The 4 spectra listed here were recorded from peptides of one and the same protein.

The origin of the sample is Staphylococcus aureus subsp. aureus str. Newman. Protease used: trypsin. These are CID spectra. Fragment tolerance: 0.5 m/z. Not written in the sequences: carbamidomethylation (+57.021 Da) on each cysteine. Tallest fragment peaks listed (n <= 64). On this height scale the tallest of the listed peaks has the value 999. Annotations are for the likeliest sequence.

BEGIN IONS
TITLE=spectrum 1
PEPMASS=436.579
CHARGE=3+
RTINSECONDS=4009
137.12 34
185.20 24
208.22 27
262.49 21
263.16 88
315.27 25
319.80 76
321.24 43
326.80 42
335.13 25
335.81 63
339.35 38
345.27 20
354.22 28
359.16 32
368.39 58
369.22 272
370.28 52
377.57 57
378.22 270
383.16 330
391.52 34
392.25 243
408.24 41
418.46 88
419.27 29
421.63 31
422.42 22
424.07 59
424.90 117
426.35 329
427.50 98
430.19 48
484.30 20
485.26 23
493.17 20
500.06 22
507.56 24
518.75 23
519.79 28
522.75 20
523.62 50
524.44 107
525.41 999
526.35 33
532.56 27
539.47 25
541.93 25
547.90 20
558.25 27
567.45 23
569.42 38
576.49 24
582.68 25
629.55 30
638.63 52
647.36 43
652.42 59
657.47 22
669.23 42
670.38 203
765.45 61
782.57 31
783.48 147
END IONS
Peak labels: 263.16: y5^2; 319.80: y6^2; 339.35: y3; 383.16: b7-H2O^2; 392.25: b7^2; 426.35: y4; 427.50: y4 iso1; 525.41: y5; 526.35: y5 iso1; 670.38: b6; 765.45: b7-H2O; 783.48: b7
Likeliest peptide: AK[+8.0142]DMDTIVSLAK[+8.0142]
Posterior probability: 99%

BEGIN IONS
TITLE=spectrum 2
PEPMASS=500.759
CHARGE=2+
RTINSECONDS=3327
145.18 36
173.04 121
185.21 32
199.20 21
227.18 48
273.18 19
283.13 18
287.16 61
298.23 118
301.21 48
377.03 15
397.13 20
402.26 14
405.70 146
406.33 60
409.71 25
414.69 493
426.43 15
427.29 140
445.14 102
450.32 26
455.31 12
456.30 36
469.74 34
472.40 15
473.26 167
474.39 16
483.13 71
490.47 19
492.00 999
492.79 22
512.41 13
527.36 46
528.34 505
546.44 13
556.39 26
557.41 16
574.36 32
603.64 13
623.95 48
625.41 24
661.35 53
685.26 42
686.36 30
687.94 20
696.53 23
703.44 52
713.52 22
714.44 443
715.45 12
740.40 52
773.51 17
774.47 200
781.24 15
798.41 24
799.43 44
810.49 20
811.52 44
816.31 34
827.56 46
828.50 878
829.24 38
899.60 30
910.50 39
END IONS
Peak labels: 145.18: a2; 173.04: b2; 185.21: y1; 287.16: b3; 298.23: y2; 405.70: y6-H2O^2; 414.69: y6^2; 427.29: y3; 450.32: y7^2; 456.30: b4-NH3; 473.26: b4; 474.39: b4 iso1; 492.00: p-H2O^2; 528.34: y4; 556.39: b5-H2O; 574.36: b5; 685.26: b6-H2O; 703.44: b6; 714.44: y5; 715.45: y5 iso1; 798.41: b7-H2O; 799.43: b7-NH3; 811.52: y6-NH3; 816.31: b7; 828.50: y6; 899.60: y7
Likeliest peptide: TANWTEIR[+10.0083]
Posterior probability: 99%

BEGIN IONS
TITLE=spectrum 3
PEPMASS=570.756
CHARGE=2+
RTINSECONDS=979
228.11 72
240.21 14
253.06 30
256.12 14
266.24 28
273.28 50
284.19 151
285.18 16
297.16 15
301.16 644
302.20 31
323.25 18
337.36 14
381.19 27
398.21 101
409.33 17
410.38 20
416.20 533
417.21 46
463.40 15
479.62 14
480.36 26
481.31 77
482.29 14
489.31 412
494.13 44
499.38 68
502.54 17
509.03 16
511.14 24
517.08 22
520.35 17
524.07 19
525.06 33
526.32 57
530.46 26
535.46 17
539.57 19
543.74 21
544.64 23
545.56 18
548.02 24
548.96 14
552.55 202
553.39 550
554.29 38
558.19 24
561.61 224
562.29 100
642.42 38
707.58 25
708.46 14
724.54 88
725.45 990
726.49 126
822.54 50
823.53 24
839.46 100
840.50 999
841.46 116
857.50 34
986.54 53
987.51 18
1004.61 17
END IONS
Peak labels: 266.24: y2-H2O; 273.28: a2; 284.19: y2; 301.16: b2; 381.19: y3-NH3; 398.21: b3-H2O or y3; 416.20: b3; 417.21: b3 iso1; 481.31: y4-H2O; 489.31: y8^2; 499.38: y4; 561.61: p-H2O^2; 642.42: b5; 725.45: y6; 726.49: y6 iso1; 822.54: y7-H2O; 823.53: y7-H2O iso1; 839.46: b7-H2O; 840.50: y7; 841.46: y7 iso1; 857.50: b7; 986.54: b8; 987.51: b8 iso1
Likeliest peptide: YHDPETNEK[+8.0142]
Posterior probability: 99%

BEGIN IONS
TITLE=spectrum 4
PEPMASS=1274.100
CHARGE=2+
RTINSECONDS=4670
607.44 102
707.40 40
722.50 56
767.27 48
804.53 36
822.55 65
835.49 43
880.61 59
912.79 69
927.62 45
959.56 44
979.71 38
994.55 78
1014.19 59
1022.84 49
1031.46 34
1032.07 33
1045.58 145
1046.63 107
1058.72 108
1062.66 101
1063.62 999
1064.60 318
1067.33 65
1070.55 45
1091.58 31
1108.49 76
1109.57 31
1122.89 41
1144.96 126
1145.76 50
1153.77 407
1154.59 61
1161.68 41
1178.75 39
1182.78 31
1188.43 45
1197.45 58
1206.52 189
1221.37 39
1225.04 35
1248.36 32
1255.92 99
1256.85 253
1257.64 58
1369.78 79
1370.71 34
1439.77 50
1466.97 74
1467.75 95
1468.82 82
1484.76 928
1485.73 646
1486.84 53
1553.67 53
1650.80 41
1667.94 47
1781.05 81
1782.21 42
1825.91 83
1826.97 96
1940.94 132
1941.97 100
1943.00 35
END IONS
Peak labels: 607.44: y5; 722.50: y6; 835.49: y7; 880.61: b8; 959.56: y16^2; 994.55: b9; 1045.58: y9-H2O; 1063.62: y9; 1064.60: y9 iso1; 1067.33: y19^2; 1091.58: b10-NH3; 1108.49: b10; 1109.57: b10 iso1; 1153.77: b20^2; 1161.68: y10-NH3; 1178.75: y10; 1369.78: b12; 1370.71: b12 iso1; 1439.77: y12; 1467.75: b13-NH3; 1468.82: b13-NH3 iso1; 1484.76: b13; 1485.73: b13 iso1; 1650.80: y14-NH3; 1667.94: y14; 1781.05: y15; 1782.21: y15 iso1; 1825.91: b16; 1826.97: b16 iso1; 1940.94: b17; 1941.97: b17 iso1
Likeliest peptide: VWEASGHLNNFNDPMIDNK[+8.0142]DSK[+8.0142]
Posterior probability: 99%

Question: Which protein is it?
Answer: Glycine--tRNA ligase (glyQS, A6QHA8).

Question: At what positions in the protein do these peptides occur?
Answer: AKDMDTIVSLAK (2-13), VWEASGHLNNFNDPMIDNKDSK (73-94), TANWTEIR (142-149), YHDPETNEK (315-323).

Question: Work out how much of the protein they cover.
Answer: A total of 51 of 463 residues (11%).